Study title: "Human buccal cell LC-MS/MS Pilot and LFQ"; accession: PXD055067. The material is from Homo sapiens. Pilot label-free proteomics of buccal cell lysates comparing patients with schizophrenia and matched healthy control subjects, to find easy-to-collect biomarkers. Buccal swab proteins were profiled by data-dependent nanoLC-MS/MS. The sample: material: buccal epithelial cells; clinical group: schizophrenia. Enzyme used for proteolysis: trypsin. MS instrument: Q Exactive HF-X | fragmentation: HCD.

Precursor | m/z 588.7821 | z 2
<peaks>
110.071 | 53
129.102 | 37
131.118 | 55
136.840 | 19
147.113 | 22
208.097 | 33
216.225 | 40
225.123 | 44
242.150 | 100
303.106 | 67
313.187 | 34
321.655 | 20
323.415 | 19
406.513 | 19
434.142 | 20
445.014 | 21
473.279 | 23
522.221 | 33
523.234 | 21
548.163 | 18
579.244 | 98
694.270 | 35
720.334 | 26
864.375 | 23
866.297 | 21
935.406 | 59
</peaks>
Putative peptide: LQAAVDGPM[+31.9898]DK
Posterior probability: 0.85
Modifications: dioxidation on M9 | Chemical formula: C48H81N13O19S | Calculated mass: 1175.5492 Da | Share of listed intensity explained: 53% | Protein: B-cell receptor-associated protein 31 (BCAP31, P51572) | Protein's organism: Homo sapiens | Observed mass: 1175.550 Da
Explained peaks:
  242.150 b_2
  579.244 y_5
  935.406 y_9
  225.123 b_2-NH3
  129.102 y_1-H2O
  694.270 y_6
  313.187 b_3
  522.221 y_4
  864.375 y_8
  147.113 y_1
  523.234 y_10-H2O^2